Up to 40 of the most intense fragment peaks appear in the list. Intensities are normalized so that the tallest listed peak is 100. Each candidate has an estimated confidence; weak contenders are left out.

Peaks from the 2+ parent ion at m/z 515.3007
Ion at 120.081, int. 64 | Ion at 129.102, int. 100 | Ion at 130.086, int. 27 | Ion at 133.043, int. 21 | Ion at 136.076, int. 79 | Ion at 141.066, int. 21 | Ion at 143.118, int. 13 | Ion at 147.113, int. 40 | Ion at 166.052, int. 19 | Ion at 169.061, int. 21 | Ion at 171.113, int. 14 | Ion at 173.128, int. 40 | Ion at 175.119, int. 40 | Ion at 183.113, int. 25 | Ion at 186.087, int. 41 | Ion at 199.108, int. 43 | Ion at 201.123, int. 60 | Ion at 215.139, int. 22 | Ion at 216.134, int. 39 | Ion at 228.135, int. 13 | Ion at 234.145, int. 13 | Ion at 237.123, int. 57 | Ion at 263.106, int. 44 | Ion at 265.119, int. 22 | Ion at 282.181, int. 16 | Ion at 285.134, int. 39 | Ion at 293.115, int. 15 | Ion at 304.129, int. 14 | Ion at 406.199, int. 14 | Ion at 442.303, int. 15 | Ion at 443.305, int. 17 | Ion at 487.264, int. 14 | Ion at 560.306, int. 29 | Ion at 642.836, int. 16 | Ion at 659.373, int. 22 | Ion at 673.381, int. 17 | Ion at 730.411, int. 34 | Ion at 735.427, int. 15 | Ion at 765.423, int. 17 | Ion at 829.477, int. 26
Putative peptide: VTVAVGN[Deamidated]IQK
Match confidence: uncertain
Not ruled out: VTVAVGNIQ[Deamidated]K (uncertain)
Too few site-determining ions to place the modification firmly.
Annotated peaks for the leading candidate: 129.10: y1-H2O, 201.12: b2, 173.13: a2, 147.11: y1, 730.41: y7, 560.31: y5, 130.09: y1-NH3, 829.48: y8, 183.11: b2-H2O, 659.37: y6, 282.18: b3-H2O, 228.14: internal AVG

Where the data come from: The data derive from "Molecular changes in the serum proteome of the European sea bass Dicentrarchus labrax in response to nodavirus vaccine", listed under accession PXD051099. Species sampled: Dicentrarchus labrax. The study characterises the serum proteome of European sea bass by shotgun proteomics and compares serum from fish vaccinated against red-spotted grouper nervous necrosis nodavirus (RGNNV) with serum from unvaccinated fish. Conditions of this sample: material: blood serum. The protein sample was treated with trypsin for digestion. Analysis was carried out on Orbitrap Exploris 480.